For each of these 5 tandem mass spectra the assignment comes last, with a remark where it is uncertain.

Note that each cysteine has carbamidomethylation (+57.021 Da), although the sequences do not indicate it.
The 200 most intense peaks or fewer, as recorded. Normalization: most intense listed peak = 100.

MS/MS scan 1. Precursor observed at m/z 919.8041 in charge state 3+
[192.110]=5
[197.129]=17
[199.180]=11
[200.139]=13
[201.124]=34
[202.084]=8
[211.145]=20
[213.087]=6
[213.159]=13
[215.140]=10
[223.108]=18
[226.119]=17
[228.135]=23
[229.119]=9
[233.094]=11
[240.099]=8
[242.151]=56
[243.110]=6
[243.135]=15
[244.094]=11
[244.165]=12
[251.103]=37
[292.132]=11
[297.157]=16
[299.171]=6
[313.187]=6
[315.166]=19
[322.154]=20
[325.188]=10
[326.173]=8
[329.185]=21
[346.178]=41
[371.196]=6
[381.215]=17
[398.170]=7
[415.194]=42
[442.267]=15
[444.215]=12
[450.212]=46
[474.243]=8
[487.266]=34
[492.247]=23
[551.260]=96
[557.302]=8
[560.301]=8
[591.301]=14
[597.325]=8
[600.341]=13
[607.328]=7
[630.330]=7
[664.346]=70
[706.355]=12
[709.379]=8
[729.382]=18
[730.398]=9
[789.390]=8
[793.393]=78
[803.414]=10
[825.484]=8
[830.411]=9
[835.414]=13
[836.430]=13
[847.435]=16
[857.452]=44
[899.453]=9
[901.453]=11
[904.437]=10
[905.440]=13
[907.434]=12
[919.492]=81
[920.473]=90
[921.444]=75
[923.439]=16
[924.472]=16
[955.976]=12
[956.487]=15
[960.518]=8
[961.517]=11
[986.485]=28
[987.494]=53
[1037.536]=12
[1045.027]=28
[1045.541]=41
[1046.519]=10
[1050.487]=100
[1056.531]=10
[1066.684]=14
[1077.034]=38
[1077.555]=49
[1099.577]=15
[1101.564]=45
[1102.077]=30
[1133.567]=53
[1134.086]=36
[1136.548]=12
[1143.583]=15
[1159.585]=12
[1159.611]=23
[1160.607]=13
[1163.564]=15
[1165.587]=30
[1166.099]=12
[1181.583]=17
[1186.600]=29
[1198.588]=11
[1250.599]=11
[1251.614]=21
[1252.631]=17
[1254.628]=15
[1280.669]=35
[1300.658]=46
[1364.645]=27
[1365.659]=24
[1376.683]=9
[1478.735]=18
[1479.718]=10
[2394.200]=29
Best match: no confident match
Measured neutral mass: 2756.390 Da

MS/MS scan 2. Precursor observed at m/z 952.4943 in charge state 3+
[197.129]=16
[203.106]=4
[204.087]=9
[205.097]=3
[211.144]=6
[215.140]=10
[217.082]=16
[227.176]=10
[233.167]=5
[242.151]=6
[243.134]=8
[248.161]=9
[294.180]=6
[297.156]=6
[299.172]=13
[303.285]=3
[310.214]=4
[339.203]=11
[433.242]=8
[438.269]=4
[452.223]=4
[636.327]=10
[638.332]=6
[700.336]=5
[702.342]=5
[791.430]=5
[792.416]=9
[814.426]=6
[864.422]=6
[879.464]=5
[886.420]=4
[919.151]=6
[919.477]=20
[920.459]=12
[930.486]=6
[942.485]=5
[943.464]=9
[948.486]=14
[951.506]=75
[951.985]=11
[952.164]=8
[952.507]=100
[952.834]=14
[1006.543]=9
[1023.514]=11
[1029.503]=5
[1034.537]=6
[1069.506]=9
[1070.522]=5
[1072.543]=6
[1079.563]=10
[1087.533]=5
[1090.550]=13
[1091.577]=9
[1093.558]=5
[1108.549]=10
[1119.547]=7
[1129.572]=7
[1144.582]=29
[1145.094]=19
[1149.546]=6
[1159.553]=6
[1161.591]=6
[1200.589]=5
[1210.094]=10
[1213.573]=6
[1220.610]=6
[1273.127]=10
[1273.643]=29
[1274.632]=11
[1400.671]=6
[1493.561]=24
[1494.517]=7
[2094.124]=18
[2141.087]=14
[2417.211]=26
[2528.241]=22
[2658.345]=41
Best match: VPLQEFENLQNLRPLDECLIGQTK with an M+1 precursor 90%
Share of listed intensity explained: 44%
Bonds covered: 10 of 23
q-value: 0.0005
Protein match: Tyrosine-protein phosphatase non-receptor type 13 isoform X1 (ptpn13, A0AB32T9N8)
Location: 2258-2281
Measured neutral mass: 2854.461 Da (M+1 peak)
Peaks accounted for:
| m/z | ion |
|---|---|
| 248.161 | y2 |
| 433.242 | y4 |
| 948.486 | y8 |
| 1273.643 | y11 |
| 1006.543 | y17 2+ |
| 2141.087 | y18 |
| 1144.582 | y19 2+ |
| 2417.211 | y20 |
| 1273.127 | y21 2+ |
| 2658.345 | y22 |
| 197.129 | b2 |
| 310.214 | b3 |
| 438.269 | b4 |
| 791.430 | b13 2+ |
| 930.486 | y8-H2O |
| 1159.553 | y10-NH3 |
| 1200.589 | y20-NH3 2+ |
| 2528.241 | y21-NH3 |
| 952.164 | precursor 3+ |
| 299.172 | internal IGQ |
| 339.203 | internal PLQ |
| 952.507 | precursor 3+ isotope |
| 952.834 | precursor 3+ 2nd isotope |

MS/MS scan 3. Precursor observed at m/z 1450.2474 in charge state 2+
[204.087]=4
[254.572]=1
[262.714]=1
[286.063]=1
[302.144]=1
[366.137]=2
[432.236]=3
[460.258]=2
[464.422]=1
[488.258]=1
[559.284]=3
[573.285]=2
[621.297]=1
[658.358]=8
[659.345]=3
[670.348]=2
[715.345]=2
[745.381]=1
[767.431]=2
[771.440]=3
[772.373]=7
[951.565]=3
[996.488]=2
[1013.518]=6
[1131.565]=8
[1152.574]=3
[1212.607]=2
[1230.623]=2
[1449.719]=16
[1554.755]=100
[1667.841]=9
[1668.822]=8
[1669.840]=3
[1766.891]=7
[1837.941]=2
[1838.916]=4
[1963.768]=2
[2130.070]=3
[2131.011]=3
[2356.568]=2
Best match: VIDSASPVYQAVIPSEIDQLGPADWAR with an M+2 precursor 90%
Share of listed intensity explained: 70%
Bonds covered: 10 of 26
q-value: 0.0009
Protein match: LIM domain-binding protein 3a isoform X5 (ldb3a, A0AC58H287)
Location: 200-226
Measured neutral mass: 2898.480 Da (M+2 peak)
Peaks accounted for:
| m/z | ion |
|---|---|
| 432.236 | y3 |
| 715.345 | y6 |
| 772.373 | y7 |
| 1013.518 | y9 |
| 1554.755 | y14 |
| 1667.841 | y15 |
| 1766.891 | y16 |
| 1837.941 | y17 |
| 573.285 | b6 |
| 670.348 | b7 |
| 1131.565 | b11 |
| 1230.623 | b12 |
| 996.488 | y9-NH3 |
| 1212.607 | b12-H2O |
| 559.284 | internal PVYQA |
| 658.358 | internal PVYQAV |

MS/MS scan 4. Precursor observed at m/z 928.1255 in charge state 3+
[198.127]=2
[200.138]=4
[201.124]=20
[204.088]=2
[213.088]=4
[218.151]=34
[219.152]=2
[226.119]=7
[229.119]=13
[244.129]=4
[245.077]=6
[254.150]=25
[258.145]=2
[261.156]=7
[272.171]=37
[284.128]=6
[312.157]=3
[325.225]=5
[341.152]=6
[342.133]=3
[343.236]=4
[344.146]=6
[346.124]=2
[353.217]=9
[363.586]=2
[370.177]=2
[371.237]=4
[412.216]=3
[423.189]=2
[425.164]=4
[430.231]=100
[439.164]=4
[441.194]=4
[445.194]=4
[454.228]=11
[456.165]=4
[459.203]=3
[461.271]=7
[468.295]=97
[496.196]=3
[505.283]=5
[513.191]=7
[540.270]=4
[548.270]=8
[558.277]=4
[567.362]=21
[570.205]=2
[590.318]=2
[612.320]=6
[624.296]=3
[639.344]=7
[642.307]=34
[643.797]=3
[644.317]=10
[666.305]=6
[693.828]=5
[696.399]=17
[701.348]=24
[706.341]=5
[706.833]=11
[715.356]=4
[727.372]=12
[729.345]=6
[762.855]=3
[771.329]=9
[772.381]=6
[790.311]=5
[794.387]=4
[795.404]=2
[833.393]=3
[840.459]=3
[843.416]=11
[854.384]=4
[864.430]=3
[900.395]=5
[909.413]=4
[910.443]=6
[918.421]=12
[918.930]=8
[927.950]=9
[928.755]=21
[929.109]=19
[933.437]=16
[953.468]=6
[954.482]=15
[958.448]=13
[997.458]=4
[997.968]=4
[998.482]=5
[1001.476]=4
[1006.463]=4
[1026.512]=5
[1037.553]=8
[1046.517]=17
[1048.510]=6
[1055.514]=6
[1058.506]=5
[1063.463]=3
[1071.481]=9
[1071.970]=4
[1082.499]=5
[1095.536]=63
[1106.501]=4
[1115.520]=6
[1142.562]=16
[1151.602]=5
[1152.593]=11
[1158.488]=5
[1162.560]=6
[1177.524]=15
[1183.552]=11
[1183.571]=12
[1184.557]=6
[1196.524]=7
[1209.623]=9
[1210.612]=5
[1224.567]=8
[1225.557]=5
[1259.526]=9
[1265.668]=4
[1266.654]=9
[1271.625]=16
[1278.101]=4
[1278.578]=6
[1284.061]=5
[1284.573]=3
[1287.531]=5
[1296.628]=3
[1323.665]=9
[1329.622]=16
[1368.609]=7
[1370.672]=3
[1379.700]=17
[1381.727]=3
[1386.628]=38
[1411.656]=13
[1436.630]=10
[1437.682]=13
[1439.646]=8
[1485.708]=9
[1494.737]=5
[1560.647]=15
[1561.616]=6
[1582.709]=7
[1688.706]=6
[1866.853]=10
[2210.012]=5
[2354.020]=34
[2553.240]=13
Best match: EVTEVERDPQLDVESTNIHESINK with an M+1 precursor 98%
Share of listed intensity explained: 16%
Bonds covered: 17 of 23
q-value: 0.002
Protein match: Envoplakin a (evpla, F1Q4X8)
Location: 996-1019
Measured neutral mass: 2781.355 Da (M+1 peak)
Peaks accounted for:
| m/z | ion |
|---|---|
| 261.156 | y2 |
| 461.271 | y4 |
| 590.318 | y5 |
| 727.372 | y6 |
| 840.459 | y7 |
| 954.482 | y8 |
| 1142.562 | y10 |
| 1271.625 | y11 |
| 1370.672 | y12 |
| 1485.708 | y13 |
| 2553.240 | y22 |
| 229.119 | b2 |
| 459.203 | b4 |
| 558.277 | b5 |
| 843.416 | b7 |
| 958.448 | b8 |
| 1055.514 | b9 |
| 1183.552 | b10 |
| 1296.628 | b11 |
| 1411.656 | b12 |
| 706.341 | b12 2+ |
| 244.129 | y2-NH3 |
| 412.216 | y7-NH3 2+ |
| 1037.553 | y9-H2O |
| 312.157 | b3-H2O |
| 441.194 | b4-H2O |
| 540.270 | b5-H2O |
| 201.124 | a2 |
| 1184.557 | b10 isotope |

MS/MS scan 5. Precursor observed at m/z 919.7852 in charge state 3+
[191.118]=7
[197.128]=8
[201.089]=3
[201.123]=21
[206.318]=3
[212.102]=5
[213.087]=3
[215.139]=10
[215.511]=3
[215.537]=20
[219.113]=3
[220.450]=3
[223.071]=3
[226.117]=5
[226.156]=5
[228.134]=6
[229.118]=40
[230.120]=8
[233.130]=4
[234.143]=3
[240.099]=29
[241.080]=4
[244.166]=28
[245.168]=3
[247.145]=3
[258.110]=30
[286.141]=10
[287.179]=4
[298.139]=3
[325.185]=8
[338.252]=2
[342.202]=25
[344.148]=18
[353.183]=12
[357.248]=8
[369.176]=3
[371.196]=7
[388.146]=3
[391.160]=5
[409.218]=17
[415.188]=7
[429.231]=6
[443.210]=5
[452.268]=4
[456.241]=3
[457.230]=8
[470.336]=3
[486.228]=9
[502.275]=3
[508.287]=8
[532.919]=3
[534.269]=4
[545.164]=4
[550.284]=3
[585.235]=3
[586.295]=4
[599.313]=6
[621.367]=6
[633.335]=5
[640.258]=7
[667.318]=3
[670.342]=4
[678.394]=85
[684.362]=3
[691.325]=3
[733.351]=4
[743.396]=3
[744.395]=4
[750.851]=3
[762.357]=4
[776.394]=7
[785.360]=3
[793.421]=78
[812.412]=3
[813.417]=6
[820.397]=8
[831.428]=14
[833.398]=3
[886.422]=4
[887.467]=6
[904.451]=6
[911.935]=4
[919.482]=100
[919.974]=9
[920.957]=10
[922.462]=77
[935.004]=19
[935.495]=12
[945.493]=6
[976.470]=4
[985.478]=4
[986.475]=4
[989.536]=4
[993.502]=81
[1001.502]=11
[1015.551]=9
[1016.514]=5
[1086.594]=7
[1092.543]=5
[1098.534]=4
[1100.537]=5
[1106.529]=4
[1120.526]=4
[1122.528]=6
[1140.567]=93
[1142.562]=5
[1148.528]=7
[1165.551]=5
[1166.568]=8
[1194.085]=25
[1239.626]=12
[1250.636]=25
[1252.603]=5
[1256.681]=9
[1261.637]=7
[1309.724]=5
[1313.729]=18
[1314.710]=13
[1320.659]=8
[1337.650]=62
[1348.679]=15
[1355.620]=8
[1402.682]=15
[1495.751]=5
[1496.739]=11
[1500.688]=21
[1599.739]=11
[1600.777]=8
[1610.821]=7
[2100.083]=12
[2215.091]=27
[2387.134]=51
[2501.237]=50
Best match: EQLGDDVIDRVDYVFAEN[+0.9840]GLVAYR 99%
Share of listed intensity explained: 57%
Bonds covered: 15 of 23
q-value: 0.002
Protein match: Phosphomannomutase (pmm2, Q7ZTZ3)
Location: 57-80
Measured neutral mass: 2756.334 Da
Peaks accounted for:
| m/z | ion |
|---|---|
| 409.218 | y3 |
| 508.287 | y4 |
| 621.367 | y5 |
| 678.394 | y6 |
| 793.421 | y7 |
| 922.462 | y8 |
| 993.502 | y9 |
| 1140.567 | y10 |
| 1239.626 | y11 |
| 1402.682 | y12 |
| 2100.083 | y18 |
| 2215.091 | y19 |
| 1165.551 | y20 2+ |
| 2387.134 | y21 |
| 1194.085 | y21 2+ |
| 1250.636 | y22 2+ |
| 258.110 | b2 |
| 371.196 | b3 |
| 1355.620 | b12 |
| 776.394 | y7-NH3 |
| 904.451 | y8-H2O |
| 976.470 | y9-NH3 |
| 240.099 | b2-H2O |
| 241.080 | b2-NH3 |
| 353.183 | b3-H2O |
| 640.258 | b6-H2O |
| 1337.650 | b12-H2O |
| 1500.688 | b13-H2O |
| 750.851 | b13-H2O 2+ |
| 1599.739 | b14-H2O |
| 1600.777 | b14-NH3 |
| 1166.568 | b21-NH3 2+ |
| 191.118 | internal FA-CO |
| 201.089 | internal AE |
| 201.123 | internal ID-CO |
| 219.113 | internal FA |
| 229.118 | internal ID |
| 247.145 | internal VF |
| 286.141 | internal LGD |
| 443.210 | internal DDVI |
| 486.228 | internal DRVD |
| 534.269 | internal RVDY |
| 230.120 | internal ID isotope |

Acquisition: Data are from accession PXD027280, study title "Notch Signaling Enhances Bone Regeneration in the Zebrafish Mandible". The sample was taken from Danio rerio. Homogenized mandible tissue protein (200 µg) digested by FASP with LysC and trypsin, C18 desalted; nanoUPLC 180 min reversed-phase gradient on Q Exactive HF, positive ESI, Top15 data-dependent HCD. Enzyme used for proteolysis: trypsin. Recorded on Q Exactive HF. The software merged each recognised isotope cluster into one peak at charge 1.